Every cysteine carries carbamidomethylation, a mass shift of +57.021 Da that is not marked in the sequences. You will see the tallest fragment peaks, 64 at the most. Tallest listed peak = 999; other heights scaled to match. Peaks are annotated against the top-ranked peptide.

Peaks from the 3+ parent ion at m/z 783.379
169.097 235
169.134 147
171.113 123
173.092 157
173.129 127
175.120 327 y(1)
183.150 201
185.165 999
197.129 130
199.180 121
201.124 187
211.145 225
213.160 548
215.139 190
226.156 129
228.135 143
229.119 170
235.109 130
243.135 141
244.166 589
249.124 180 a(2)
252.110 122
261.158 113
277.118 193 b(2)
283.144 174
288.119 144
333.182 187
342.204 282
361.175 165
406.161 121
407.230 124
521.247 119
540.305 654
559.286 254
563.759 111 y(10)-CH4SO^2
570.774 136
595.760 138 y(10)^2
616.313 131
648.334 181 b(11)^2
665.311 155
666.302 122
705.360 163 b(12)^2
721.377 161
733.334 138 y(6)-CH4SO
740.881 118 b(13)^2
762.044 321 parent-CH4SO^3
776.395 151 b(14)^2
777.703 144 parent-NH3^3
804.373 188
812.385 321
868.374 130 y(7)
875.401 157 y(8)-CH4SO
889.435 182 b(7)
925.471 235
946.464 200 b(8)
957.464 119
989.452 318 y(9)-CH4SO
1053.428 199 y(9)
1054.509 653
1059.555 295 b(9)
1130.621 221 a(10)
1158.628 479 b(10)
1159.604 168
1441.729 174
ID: FELDRIDGIVHNAAMM(+15.99)QSER (weak, 60%); else FELDRIDGIVHNAAM(+15.99)MQSER (weak, 40%)
Protein match: Retinol dehydrogenase 13 (dhs-24, Q9U1Y6)
Location: 126-145
Species: Caenorhabditis elegans

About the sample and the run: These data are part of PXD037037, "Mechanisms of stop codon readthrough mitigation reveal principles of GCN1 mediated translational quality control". The study covers Caenorhabditis elegans and Homo sapiens. enzyme=trypsin. The fragmentation method was HCD, and the measurements were made on Q Exactive HF.